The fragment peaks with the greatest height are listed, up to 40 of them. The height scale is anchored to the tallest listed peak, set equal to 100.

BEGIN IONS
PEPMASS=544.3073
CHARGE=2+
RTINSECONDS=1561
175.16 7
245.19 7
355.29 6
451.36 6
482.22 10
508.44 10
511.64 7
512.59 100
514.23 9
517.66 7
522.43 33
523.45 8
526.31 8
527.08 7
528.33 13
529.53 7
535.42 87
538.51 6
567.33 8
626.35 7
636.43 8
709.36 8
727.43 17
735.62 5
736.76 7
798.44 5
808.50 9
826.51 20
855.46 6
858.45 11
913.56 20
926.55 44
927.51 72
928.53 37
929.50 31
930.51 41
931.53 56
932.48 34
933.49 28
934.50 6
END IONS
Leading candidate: (+304.21)-GTYTVSR (60%); (+304.21)-TFSSVSR (35%)
Different peptides fit this precursor.
Precursor neutral mass: 1086.600 Da
Labelled peaks (top candidate): y(1) 175.16; b(3) 626.35; b(4) 727.43; b(5) 826.51; b(6) 913.56; y(2)-NH3 245.19; b(5)-H2O 808.50; a(5) 798.44; precursor-H2O(2+) 535.42

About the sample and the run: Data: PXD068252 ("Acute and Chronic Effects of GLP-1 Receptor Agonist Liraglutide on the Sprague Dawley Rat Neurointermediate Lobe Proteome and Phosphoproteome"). The sample analysed here came from Rattus norvegicus. Sample conditions: material: neurointermediate lobe of pituitary; strain: Sprague Dawley; fraction: 12. Protein cleavage by trypsin. The spectra come from Orbitrap Fusion Lumos, and fragmentation was by CID. Expect fragment mass errors of up to 0.5 m/z.